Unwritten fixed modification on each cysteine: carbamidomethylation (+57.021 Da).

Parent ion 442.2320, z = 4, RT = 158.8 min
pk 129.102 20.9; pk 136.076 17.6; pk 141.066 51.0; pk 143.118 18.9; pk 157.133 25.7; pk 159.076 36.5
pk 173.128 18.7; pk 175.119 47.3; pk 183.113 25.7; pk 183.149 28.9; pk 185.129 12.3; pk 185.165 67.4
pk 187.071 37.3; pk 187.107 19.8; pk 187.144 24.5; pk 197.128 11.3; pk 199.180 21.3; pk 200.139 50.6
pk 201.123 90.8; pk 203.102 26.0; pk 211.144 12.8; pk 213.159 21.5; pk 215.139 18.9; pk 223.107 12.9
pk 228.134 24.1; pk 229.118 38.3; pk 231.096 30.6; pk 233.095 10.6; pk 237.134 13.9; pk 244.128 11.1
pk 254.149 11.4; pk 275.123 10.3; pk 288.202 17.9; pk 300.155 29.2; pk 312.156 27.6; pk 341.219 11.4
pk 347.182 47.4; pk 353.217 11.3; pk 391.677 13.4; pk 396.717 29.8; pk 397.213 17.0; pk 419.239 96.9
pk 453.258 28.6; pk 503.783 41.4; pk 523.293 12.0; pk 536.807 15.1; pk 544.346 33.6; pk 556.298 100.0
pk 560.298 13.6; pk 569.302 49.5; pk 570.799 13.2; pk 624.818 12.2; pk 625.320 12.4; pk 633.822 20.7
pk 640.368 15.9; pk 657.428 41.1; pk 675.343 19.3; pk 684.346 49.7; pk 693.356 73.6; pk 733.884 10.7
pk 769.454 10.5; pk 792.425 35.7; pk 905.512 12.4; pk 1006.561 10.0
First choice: ADLVTEMTLVHHPFR
ID confidence: 0.99
Mods: none; Precursor error: +0.4 ppm; Intensity explained: 68%; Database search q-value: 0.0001; Neutral mass: 1764.899 Da
Ion assignments:
pk 129.102 20.9 ?; pk 136.076 17.6 ?; pk 141.066 51.0 ?; pk 143.118 18.9 ?; pk 157.133 25.7 ?; pk 159.076 36.5 a2+
pk 173.128 18.7 int VT-CO; pk 175.119 47.3 y1+; pk 183.113 25.7 int VT-H2O; pk 183.149 28.9 ?; pk 185.129 12.3 ?; pk 185.165 67.4 int LV-CO
pk 187.071 37.3 b2+; pk 187.107 19.8 ?; pk 187.144 24.5 int TL-CO; pk 197.128 11.3 int TL-H2O; pk 199.180 21.3 ?; pk 200.139 50.6 ?
pk 201.123 90.8 int VT; pk 203.102 26.0 int TE-CO; pk 211.144 12.8 ?; pk 213.159 21.5 int LV; pk 215.139 18.9 int TL; pk 223.107 12.9 ?
pk 228.134 24.1 ?; pk 229.118 38.3 int DL; pk 231.096 30.6 int TE; pk 233.095 10.6 int MT; pk 237.134 13.9 int VH; pk 244.128 11.1 ?
pk 254.149 11.4 ?; pk 275.123 10.3 int HH; pk 288.202 17.9 ?; pk 300.155 29.2 b3+; pk 312.156 27.6 ?; pk 341.219 11.4 ?
pk 347.182 47.4 y5++; pk 353.217 11.3 ?; pk 391.677 13.4 ?; pk 396.717 29.8 y6++; pk 397.213 17.0 ?; pk 419.239 96.9 y3+
pk 453.258 28.6 y7++; pk 503.783 41.4 y8++; pk 523.293 12.0 ?; pk 536.807 15.1 ?; pk 544.346 33.6 ?; pk 556.298 100.0 y4+
pk 560.298 13.6 y9-H2O++; pk 569.302 49.5 y9++; pk 570.799 13.2 ?; pk 624.818 12.2 y10-H2O++; pk 625.320 12.4 y10-H2O++ 13C; pk 633.822 20.7 y10++
pk 640.368 15.9 ?; pk 657.428 41.1 ?; pk 675.343 19.3 y11-H2O++; pk 684.346 49.7 y11++; pk 693.356 73.6 y5+; pk 733.884 10.7 y12++
pk 769.454 10.5 ?; pk 792.425 35.7 y6+; pk 905.512 12.4 y7+; pk 1006.561 10.0 y8+

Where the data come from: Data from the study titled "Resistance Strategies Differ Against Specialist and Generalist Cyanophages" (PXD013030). The digest was prepared with trypsin. Acquisition details: instrument Q Exactive, fragmentation HCD.